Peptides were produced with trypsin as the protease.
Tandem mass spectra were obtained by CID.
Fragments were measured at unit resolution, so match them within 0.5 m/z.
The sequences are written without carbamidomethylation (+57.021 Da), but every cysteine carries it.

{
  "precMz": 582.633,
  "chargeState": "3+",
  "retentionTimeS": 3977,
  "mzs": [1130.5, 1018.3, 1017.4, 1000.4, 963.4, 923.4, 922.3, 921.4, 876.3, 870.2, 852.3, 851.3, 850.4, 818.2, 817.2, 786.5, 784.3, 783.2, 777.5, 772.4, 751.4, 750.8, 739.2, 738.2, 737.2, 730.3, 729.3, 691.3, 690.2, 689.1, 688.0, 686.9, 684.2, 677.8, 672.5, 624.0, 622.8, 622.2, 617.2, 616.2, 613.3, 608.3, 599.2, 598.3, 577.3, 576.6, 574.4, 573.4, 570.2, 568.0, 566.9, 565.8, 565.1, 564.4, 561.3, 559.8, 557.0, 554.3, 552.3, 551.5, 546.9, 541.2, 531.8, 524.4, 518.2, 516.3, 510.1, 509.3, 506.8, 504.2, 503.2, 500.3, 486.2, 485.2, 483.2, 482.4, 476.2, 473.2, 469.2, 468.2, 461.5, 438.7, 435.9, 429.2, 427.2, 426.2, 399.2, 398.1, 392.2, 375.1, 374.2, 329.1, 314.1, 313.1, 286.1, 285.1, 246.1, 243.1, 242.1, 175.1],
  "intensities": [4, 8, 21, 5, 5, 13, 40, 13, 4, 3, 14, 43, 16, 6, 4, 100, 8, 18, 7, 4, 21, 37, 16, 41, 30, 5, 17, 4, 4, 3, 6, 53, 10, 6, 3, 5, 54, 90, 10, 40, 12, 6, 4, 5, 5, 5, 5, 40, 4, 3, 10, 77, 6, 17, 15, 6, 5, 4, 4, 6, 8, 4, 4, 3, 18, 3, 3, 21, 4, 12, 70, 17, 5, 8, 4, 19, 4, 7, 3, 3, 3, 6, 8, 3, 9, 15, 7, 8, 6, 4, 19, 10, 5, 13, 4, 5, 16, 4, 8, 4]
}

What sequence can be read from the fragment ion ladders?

From precursor m/z 582.633 and charge 3+, the neutral mass comes to 1744.877 Da.

Take water plus a proton (19.018) as the start and read the y series from the C-terminus:
y1 175.1: +156.1 = R
y2 246.1: +71.0 = A
y3 374.2: +128.1 = K/Q
y4 503.2: +129.0 = E
y5 616.2: +113.0 = L/I
y6 729.3: +113.1 = L/I
y7 876.3: +147.0 = a mass that would fit F, or M(+15.99)
y8 963.4: +87.1 = S
What is left from the last y ion to MH+: 782.5 = a gap of unknown composition

Here is the b series, read from the N-terminus and starting from a proton (1.007):
b? 684.2: +683.2 = a gap of unknown composition
b? 783.2: +99.0 = V
b? 1017.4: +234.2 = a gap, perhaps A + Y, or F + S, or H + P, or M(+15.99) + S
b? 1130.5: +113.1 = L/I

These singly charged ions give only part of the sequence: (683.2 Da)VS(147.0 Da)LLE(K/Q)AR. L stands for leucine or isoleucine, which have the same mass.

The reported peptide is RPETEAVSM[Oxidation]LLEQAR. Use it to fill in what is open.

683.2 = RPETEA (calculated 683.324)
147.0 = M[Oxidation] (calculated 147.035)
Whole peptide: calculated 1744.878 Da, measured 1744.877.

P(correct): 99%
Interpreted peaks: 175.1 = y1+; 246.1 = y2+; 374.2 = y3+; 375.1 = y3+ 13C; 392.2 = b7++; 435.9 = b8++; 438.7 = y7++; 482.4 = y8++; 485.2 = y4-H2O+; 500.3 = b9-H2O++; 503.2 = y4+; 504.2 = y4+ 13C; 509.3 = b9++; 531.8 = y9++; 565.8 = b10++; 598.3 = y5-H2O+; 613.3 = b5+ or b11-H2O++; 616.2 = y5+; 617.2 = y5+ 13C; 622.2 = b11++; 684.2 = b6+; 686.9 = b12++; 729.3 = y6+; 730.3 = y6+ 13C; 750.8 = b13++; 783.2 = b7+; 784.3 = b7+ 13C; 786.5 = b14++; 876.3 = y7+; 963.4 = y8+; 1017.4 = b9+; 1018.3 = b9+ 13C; 1130.5 = b10+